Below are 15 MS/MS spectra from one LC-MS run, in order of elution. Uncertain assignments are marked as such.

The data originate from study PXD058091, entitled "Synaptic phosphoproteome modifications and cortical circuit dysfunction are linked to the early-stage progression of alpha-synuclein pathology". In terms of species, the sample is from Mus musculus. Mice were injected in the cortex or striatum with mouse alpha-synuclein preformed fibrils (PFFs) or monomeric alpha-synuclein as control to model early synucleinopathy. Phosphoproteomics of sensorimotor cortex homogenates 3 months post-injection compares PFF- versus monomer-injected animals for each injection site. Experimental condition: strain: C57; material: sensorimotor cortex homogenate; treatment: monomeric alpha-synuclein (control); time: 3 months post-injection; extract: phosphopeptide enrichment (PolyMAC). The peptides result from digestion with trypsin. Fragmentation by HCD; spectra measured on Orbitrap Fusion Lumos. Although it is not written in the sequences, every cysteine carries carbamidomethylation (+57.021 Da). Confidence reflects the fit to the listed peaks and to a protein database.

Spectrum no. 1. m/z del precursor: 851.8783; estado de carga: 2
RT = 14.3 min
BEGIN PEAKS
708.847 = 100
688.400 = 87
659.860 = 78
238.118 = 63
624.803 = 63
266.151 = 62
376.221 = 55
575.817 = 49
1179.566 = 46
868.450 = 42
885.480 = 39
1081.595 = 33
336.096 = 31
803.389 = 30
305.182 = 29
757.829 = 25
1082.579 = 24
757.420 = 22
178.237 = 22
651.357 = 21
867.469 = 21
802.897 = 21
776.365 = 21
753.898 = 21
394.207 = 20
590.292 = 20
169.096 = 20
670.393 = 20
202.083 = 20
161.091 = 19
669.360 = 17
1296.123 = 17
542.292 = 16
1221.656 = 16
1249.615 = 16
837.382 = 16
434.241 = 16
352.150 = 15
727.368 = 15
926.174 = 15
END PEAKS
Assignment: STPAS(ph)PVQS(ph)PSKAGTK (99%)
Fragment matches:
ion	m/z
a2	161.09
PA internal	169.10
y3	305.18
PAS(ph) internal	336.10
y4	376.22
PSKAGT internal	542.29
y11++	590.29
y12-H3PO4++	624.80
y7-H2O	670.39
y7	688.40
y14-H3PO4++	708.85
y8-H3PO4	757.42
y14++	757.83
prec-H3PO4++	802.90
y8-H2O	837.38
y9-H3PO4	885.48
y11-H3PO4	1081.60
y11	1179.57

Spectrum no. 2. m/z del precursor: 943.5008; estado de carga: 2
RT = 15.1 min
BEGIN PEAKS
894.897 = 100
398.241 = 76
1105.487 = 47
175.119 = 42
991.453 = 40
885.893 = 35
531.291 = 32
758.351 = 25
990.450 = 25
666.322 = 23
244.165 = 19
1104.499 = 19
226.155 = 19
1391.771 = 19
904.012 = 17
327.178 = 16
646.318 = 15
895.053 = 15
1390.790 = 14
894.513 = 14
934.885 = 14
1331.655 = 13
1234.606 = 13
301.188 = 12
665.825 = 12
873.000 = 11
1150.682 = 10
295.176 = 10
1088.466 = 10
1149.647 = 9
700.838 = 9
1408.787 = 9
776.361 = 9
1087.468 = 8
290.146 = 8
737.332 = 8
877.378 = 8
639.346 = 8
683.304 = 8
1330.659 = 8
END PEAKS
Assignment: RTS(ph)PSKPSSAPALKPGPK (70%); RT(ph)SPSKPSSAPALKPGPK (10%); RTSPS(ph)KPSSAPALKPGPK (10%)
Positional isomers that this scan does not fully resolve.
Fragment matches under the best match:
ion	m/z
y2-H2O	226.16
y2	244.17
y3	301.19
b3-H3PO4	327.18
y4	398.24
b6-H3PO4	639.35
b6	737.33
prec-H3PO4++	894.51
b9-H2O	990.45
y12	1149.65
b14-H3PO4	1390.79

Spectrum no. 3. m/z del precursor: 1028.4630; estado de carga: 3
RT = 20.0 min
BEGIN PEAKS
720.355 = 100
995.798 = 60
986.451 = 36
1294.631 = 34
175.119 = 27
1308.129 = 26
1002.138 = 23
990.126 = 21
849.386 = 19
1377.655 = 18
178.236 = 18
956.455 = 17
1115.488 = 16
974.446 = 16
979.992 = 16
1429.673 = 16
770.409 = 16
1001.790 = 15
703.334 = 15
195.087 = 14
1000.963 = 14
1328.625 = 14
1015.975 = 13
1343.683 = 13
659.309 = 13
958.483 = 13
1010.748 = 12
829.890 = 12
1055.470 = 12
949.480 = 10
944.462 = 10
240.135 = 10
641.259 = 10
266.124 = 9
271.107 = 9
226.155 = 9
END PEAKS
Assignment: SASQERSLDEGVS(ph)VEGEKEHEPHSSHR (60%); SASQERS(ph)LDEGVSVEGEKEHEPHSSHR (15%); S(ph)ASQERSLDEGVSVEGEKEHEPHSSHR (5%); SAS(ph)QERSLDEGVSVEGEKEHEPHSSHR (5%)
Positional isomers that this scan does not fully resolve.
Fragment matches under the best match:
ion	m/z
y1	175.12
b6	659.31
y6-NH3	703.33
y6	720.36
y7	849.39
b9-H2O	956.46
b9	974.45
y8	986.45
prec-H3PO4+++	995.80
y18++	1055.47
y9	1115.49
b13-H3PO4	1328.63
y12	1429.67

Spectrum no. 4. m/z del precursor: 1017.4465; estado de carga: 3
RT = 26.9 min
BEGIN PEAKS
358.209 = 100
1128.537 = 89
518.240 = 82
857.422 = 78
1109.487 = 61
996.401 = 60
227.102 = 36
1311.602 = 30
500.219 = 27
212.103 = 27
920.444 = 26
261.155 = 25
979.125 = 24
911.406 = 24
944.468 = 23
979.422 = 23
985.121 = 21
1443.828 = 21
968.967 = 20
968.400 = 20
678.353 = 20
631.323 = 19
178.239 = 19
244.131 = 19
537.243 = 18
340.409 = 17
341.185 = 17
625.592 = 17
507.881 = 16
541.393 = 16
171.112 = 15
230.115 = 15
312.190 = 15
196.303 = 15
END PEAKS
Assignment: TPDGGHSSQEIKSETSS(ph)NPSSPEICPNK (45%); TPDGGHSSQEIKSETS(ph)SNPSSPEICPNK (20%); TPDGGHSSQEIKS(ph)ETSSNPSSPEICPNK (15%); TPDGGHSSQEIKSET(ph)SSNPSSPEICPNK (10%)
Positional isomers that this scan does not fully resolve.
Fragment matches under the best match:
ion	m/z
a2	171.11
NP internal	212.10
PE internal	227.10
y2-NH3	244.13
y2	261.16
y3-NH3	341.19
y3	358.21
PEIC internal	500.22
y4	518.24
y5	631.32
y7	857.42
b10	996.40
b11	1109.49
y10	1128.54
y12-H3PO4	1311.60

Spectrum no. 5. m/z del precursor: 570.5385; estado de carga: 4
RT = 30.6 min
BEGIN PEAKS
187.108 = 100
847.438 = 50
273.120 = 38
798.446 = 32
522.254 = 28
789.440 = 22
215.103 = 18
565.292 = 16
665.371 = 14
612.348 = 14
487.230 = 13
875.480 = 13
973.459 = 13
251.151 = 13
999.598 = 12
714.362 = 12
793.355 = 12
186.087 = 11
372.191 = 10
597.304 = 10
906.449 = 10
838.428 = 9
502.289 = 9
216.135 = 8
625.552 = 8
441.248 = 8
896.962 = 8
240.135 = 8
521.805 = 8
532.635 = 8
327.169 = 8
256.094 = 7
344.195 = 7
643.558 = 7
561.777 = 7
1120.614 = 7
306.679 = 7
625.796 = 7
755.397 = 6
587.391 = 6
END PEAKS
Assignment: DVSGQVPSAGKSS(ph)PTVDKAQLK (70%); DVSGQVPSAGKS(ph)SPTVDKAQLK (15%)
Positional isomers that this scan does not fully resolve.
Fragment matches under the best match:
ion	m/z
GQ internal	186.09
a2	187.11
b2	215.10
KS internal	216.14
SGQ internal	273.12
SAGK internal	344.20
VSGQ internal	372.19
PSAGK internal	441.25
y16+++	565.29
y5	587.39
y14++	755.40
y16-H3PO4++	798.45
y16-H2O++	838.43
y16++	847.44
y17++	896.96
y9	999.60

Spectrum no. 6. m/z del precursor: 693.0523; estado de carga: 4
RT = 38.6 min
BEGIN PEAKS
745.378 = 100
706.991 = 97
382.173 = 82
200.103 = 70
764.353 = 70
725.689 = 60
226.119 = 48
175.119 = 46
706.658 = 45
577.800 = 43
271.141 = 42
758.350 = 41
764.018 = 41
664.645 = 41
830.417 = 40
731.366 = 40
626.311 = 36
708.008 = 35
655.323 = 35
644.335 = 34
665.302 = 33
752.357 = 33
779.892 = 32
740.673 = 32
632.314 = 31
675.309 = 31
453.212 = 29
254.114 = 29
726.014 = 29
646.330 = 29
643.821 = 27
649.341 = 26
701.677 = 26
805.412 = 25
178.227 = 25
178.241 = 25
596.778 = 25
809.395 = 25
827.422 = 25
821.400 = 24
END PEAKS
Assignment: (pyro)-QAAQATGS(ph)PHTS(ph)PTHGGGRPMPMPVR (80%); (pyro)-QAAQAT(ph)GSPHTS(ph)PTHGGGRPMPMPVR (10%)
Positional isomers that this scan does not fully resolve.
Fragment matches under the best match:
ion	m/z
y1	175.12
a3	226.12
b3	254.11
AAQ internal	271.14
b4	382.17
b5	453.21
y11++	577.80
y12++	646.33
y18+++	664.65
y14++	745.38
y15-H3PO4++	779.89
y7	827.42
y16-H3PO4++	830.42

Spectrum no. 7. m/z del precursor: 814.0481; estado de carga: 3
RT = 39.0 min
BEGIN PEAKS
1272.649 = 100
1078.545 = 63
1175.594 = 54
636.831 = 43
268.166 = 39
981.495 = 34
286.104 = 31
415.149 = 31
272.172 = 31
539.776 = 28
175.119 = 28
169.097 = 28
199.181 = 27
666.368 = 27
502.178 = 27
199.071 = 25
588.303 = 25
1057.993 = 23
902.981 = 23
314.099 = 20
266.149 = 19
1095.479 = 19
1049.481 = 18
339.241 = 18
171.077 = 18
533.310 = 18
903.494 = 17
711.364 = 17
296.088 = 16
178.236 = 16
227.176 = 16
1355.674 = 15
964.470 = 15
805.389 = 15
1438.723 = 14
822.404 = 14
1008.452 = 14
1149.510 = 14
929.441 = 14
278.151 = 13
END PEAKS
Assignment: (ac)-SS(ph)DTSPAVVTTPPPPSMPHKER (35%); (ac)-S(ph)SDTSPAVVTTPPPPSMPHKER (30%); (ac)-SSDTS(ph)PAVVTTPPPPSMPHKER (15%); (ac)-SSDT(ph)SPAVVTTPPPPSMPHKER (5%)
Positional isomers that this scan does not fully resolve.
Fragment matches under the best match:
ion	m/z
PA internal	169.10
y1	175.12
b2-H3PO4	199.07
PAV internal	268.17
b3-H3PO4	314.10
b4-H3PO4	415.15
b5-H3PO4	502.18
y9++	539.78
y10++	588.30
y11++	636.83
y5	666.37
y8-NH3	964.47
y8	981.50
y9	1078.55
y10	1175.59
y11	1272.65

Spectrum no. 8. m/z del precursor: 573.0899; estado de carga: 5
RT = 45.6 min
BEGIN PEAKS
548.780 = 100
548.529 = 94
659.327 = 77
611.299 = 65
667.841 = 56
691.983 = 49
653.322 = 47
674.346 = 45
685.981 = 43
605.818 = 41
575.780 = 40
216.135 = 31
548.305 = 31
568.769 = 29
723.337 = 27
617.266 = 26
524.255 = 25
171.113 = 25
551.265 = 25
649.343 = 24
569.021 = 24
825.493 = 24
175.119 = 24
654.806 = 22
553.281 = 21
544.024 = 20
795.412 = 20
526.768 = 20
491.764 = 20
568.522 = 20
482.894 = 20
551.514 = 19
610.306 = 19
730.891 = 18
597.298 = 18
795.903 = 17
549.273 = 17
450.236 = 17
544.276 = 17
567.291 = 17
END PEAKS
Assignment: KSVY(ph)GVTDETQSQSPVHIPSQPIRK (30%); KSVYGVTDETQSQS(ph)PVHIPSQPIRK (10%); KSVYGVT(ph)DETQSQSPVHIPSQPIRK (5%); KS(ph)VYGVTDETQSQSPVHIPSQPIRK (5%)
Positional isomers that this scan does not fully resolve.
Fragment matches under the best match:
ion	m/z
b2	216.14
y7	825.49

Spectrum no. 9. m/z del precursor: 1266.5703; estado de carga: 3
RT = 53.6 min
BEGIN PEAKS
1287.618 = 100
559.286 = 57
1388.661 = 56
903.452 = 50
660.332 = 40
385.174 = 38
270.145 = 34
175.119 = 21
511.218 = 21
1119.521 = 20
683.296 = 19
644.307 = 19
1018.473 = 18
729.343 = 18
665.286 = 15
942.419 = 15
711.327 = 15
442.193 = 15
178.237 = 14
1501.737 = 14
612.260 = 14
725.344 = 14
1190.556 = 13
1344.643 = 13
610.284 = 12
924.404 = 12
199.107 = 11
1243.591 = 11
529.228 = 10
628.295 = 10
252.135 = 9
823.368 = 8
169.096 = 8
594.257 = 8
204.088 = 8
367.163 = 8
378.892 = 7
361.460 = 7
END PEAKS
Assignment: SAT(ph)PATDGSATPATDGSVTPATDGSITPATDGSVTPATDR (30%); S(ph)ATPATDGSATPATDGSVTPATDGSITPATDGSVTPATDR (20%); SATPATDGSAT(ph)PATDGSVTPATDGSITPATDGSVTPATDR (15%); SATPAT(ph)DGSATPATDGSVTPATDGSITPATDGSVTPATDR (5%)
Positional isomers that this scan does not fully resolve.
Fragment matches under the best match:
ion	m/z
PA internal	169.10
y1	175.12
TP internal	199.11
PAT-H2O internal	252.14
PAT internal	270.15
PATD internal	385.17
PATDG internal	442.19
y5	559.29
y13++	644.31
y6	660.33
b8-H3PO4	683.30
y9	903.45
b11-H3PO4	942.42
y10	1018.47
y11	1119.52
y12	1190.56
y13	1287.62
y14	1388.66
y15	1501.74

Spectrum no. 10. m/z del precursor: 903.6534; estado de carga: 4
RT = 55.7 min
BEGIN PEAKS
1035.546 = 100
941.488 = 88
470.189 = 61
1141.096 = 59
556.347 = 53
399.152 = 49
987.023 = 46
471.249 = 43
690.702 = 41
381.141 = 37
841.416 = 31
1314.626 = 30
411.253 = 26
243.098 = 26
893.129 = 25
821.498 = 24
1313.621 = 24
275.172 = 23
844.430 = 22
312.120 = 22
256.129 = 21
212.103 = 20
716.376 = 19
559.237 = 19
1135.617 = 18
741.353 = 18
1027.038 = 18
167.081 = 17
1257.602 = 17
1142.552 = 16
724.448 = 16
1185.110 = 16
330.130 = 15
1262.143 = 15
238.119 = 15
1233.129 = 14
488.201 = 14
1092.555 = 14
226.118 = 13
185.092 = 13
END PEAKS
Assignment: (ac)-AESSAATQS(ph)PSVSSSSSGAEPSALGGGGGSPGACPALGAK (70%); (ac)-AESSAATQSPS(ph)VSSSSSGAEPSALGGGGGSPGACPALGAK (5%)
Positional isomers that this scan does not fully resolve.
Fragment matches under the best match:
ion	m/z
PS-H2O internal	167.08
PS internal	185.09
PGA internal	226.12
PSA-H2O internal	238.12
b2	243.10
PSA internal	256.13
y3	275.17
b3-H2O	312.12
b3	330.13
b4-H2O	399.15
b5-H2O	470.19
y10++	471.25
b5	488.20
y6	556.35
b6	559.24
y7	716.38
y20++	841.42
y9	844.43
y10	941.49
y13	1142.55
y16	1313.62
y16 isotope	1314.63

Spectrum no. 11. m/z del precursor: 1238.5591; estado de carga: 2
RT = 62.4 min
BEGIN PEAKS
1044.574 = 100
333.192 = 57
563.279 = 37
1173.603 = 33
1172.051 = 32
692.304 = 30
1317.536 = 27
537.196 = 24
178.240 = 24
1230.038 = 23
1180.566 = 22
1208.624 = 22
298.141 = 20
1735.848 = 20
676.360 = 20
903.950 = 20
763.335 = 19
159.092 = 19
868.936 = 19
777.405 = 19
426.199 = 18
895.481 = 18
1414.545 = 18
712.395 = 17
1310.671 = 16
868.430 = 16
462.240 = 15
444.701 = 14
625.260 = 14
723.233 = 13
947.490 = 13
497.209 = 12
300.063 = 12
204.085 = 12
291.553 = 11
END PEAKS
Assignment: QS(ph)STADAPEAQHEPGITITEWK (35%); QSS(ph)TADAPEAQHEPGITITEWK (35%); QSST(ph)ADAPEAQHEPGITITEWK (20%)
Positional isomers that this scan does not fully resolve.
Fragment matches under the best match:
ion	m/z
W immonium	159.09
y2	333.19
PEAQ internal	426.20
y3	462.24
y4	563.28
y5	676.36
b7-H2O	723.23
y6	777.41
y15++	868.43
y15++ isotope	868.94
y16++	903.95
y9	1044.57
y10	1173.60
prec-NH3++	1230.04
y11	1310.67
b13-H2O	1414.55
y15	1735.85

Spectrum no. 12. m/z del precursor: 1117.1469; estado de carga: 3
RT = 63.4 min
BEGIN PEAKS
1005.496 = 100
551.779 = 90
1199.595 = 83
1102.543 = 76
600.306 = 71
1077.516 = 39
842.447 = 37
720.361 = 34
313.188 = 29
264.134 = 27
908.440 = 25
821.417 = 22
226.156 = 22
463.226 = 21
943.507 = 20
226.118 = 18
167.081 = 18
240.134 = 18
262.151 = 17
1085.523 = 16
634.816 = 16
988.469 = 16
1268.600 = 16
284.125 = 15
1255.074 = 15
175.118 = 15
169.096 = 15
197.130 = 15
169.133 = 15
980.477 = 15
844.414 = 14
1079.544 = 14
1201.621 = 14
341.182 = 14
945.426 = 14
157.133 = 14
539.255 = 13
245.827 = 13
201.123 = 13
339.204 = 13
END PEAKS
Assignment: AIQAGCS(ph)QEEDSVSLQSLS(ph)PPPSTGSLSNSR (25%); AIQAGCSQEEDSVSLQS(ph)LS(ph)PPPSTGSLSNSR (20%); AIQAGCSQEEDSVS(ph)LQSLS(ph)PPPSTGSLSNSR (15%); AIQAGCSQEEDS(ph)VSLQSLS(ph)PPPSTGSLSNSR (15%)
Positional isomers that this scan does not fully resolve.
Fragment matches under the best match:
ion	m/z
a2	157.13
y1	175.12
SL internal	201.12
y2	262.15
b3	313.19
y4	463.23
y11++	551.78
y12++	600.31
y13-H3PO4++	634.82
y7	720.36
y8	821.42
y9	908.44
y10-NH3	988.47
y10	1005.50
y11-NH3	1085.52
y11	1102.54
y12	1199.60
y13-H3PO4	1268.60

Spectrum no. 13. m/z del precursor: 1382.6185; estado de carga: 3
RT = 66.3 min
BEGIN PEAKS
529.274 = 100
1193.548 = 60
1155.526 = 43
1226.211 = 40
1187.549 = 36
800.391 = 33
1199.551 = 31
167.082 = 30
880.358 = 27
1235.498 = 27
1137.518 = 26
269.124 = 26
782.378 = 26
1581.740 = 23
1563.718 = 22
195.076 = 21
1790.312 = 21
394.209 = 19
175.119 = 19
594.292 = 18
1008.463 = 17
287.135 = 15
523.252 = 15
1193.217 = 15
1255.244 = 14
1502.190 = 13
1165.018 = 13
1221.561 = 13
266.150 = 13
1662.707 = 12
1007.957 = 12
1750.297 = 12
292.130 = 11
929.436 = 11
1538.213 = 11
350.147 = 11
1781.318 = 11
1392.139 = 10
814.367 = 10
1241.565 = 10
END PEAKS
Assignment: ASQPSPPAQEAGYSTLAQSYT(ph)PDHPSELPEEPSSPQER (25%); ASQPS(ph)PPAQEAGYSTLAQSYTPDHPSELPEEPSSPQER (10%); ASQPSPPAQEAGYSTLAQS(ph)YTPDHPSELPEEPSSPQER (5%); ASQPSPPAQEAGYS(ph)TLAQSYTPDHPSELPEEPSSPQER (5%)
Positional isomers that this scan does not fully resolve.
Fragment matches under the best match:
ion	m/z
y1	175.12
PPA internal	266.15
b3-H2O	269.12
b3	287.14
AGY internal	292.13
PDH internal	350.15
PPAQ internal	394.21
PPAQE internal	523.25
y4	529.27
PPAQEA internal	594.29
y7-H2O	782.38
y7	800.39
y8	929.44
y10-H2O	1137.52
y10	1155.53
y14-H2O	1563.72
y14	1581.74

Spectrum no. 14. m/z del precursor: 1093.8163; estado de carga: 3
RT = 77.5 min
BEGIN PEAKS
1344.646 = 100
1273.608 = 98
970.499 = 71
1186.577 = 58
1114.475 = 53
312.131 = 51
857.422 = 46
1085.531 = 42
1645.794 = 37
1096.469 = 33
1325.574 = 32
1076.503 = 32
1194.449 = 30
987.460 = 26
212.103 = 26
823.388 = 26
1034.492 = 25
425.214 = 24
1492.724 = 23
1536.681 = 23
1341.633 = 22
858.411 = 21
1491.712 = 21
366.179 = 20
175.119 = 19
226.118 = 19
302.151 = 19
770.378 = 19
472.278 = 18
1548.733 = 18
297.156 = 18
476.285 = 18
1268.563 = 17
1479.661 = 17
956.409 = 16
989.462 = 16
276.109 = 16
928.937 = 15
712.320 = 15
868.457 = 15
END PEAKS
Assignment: GSSEAS(ph)PSRDASPGGPGGPGFASTDISMYTLSR (70%); GSS(ph)EASPSRDASPGGPGGPGFASTDISMYTLSR (10%); GS(ph)SEASPSRDASPGGPGGPGFASTDISMYTLSR (5%); GSSEASPS(ph)RDASPGGPGGPGFASTDISMYTLSR (5%)
Positional isomers that this scan does not fully resolve.
Fragment matches under the best match:
ion	m/z
y1	175.12
PGG internal	212.10
PGF internal	302.15
PGGPG internal	366.18
y4	476.29
y6	770.38
y15++	823.39
y7	857.42
y18++	928.94
b10-H3PO4	956.41
y8	970.50
y21++	1034.49
y9	1085.53
b12-H3PO4	1114.48
y10	1186.58
b12-H2O	1194.45
b14-H3PO4	1268.56
y11	1273.61
b15-H3PO4	1325.57
y12	1344.65
b17-H3PO4	1479.66
y13	1491.71
y13 isotope	1492.72
b18-H3PO4	1536.68
y14	1548.73
y15	1645.79

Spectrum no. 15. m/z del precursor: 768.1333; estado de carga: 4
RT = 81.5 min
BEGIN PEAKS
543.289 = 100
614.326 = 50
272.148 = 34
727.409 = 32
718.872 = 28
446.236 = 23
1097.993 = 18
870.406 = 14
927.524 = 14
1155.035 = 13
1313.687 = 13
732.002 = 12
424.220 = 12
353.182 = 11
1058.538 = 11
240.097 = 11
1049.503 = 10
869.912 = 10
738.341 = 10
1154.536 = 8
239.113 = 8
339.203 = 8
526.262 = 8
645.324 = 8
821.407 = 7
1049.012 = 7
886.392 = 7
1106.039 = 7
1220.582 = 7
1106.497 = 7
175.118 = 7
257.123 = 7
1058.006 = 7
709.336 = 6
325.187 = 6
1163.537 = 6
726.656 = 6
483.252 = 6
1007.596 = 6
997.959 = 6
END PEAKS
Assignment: QQIAMSAIVRS(ph)PEHQPSAMSLLAPPSSR (55%); QQIAMS(ph)AIVRSPEHQPSAMSLLAPPSSR (35%)
Positional isomers that this scan does not fully resolve.
Fragment matches under the best match:
ion	m/z
y1	175.12
b2-H2O	239.11
b2-NH3	240.10
b2	257.12
y5++	272.15
b3-NH3	353.18
b4-NH3	424.22
y4	446.24
y5-NH3	526.26
y5	543.29
y6	614.33
y7	727.41
b15-H2O++	869.91
b15-NH3++	870.41
y9	927.52
b18-NH3++	997.96
b20-H2O++	1106.50
b21-NH3++	1163.54
y13	1313.69